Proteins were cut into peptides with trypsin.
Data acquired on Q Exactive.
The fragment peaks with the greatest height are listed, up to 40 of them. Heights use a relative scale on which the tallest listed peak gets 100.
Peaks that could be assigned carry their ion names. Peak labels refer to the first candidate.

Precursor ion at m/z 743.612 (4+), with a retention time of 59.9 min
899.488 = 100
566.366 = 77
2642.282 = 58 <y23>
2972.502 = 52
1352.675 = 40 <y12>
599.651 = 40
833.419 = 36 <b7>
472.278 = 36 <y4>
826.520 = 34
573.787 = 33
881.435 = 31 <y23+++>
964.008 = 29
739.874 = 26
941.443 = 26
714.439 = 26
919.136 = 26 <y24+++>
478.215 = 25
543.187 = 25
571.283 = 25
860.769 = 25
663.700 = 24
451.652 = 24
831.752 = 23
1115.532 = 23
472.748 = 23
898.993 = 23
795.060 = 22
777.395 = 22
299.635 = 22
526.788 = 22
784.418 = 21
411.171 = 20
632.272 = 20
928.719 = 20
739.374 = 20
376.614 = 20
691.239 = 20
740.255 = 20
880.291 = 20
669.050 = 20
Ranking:
* DTLM(+15.99)ISRTPEVTC(+57.02)VVVDVSHEDPEVK (prob. 0.60)
* something else (prob. 0.40)
Precursor neutral mass: 2970.419 Da